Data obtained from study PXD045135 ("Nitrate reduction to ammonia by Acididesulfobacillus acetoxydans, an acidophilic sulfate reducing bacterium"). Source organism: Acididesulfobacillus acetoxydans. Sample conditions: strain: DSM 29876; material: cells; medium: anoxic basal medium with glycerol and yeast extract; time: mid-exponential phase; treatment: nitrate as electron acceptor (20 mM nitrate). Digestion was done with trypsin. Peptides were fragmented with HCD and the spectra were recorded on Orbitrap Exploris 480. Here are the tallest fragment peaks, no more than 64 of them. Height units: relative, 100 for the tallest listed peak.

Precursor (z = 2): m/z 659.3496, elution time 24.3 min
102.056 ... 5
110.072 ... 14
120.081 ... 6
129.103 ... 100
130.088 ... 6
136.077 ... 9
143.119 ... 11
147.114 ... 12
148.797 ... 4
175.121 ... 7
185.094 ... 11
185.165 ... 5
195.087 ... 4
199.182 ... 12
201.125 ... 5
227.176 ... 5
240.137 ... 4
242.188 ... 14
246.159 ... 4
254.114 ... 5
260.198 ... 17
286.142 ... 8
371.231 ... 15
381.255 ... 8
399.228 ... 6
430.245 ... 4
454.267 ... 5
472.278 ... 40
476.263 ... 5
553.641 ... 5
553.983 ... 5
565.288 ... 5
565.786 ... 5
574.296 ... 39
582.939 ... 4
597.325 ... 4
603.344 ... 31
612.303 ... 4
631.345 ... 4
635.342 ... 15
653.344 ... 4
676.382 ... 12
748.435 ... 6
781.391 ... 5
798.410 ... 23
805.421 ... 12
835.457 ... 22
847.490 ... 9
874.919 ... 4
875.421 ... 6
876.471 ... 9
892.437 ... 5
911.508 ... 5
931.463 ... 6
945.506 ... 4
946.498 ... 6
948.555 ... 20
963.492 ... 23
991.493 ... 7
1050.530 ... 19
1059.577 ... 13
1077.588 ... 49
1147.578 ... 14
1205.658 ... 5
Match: GIPSSAESIMVAR (confidence 99%)
Share of listed intensity explained: 22%
Protein: Dihydroorotase (pyrC, A0A8S0W549)
Protein positions: 211-223
Residues whose order the peaks leave open: G1-I2, S8-I9, M10-V11
Fragment assignments: 175.12 = y(1) | 246.16 = y(2) | 476.26 = y(4) | 676.38 = y(6) | 805.42 = y(7) | 876.47 = y(8) | 963.49 = y(9) | 1050.53 = y(10) | 1147.58 = y(11) | 574.30 = y(11) 2+ | 565.29 = y(11)-H2O 2+ | 565.79 = y(11)-NH3 2+ | 143.12 = a(2) | 102.06 = Imm-E
Likely co-fragmented peptide: IKELSLYPDLK, 2+, precursor 659.89. Ions: 147.11 = y(1) | 242.19 = b(2) | 260.20 = y(2) | 371.23 = b(3) | 472.28 = y(4) | 635.34 = y(5) | 835.46 = y(7) | 847.49 = b(7) | 1059.58 = b(9) | 1077.59 = y(9)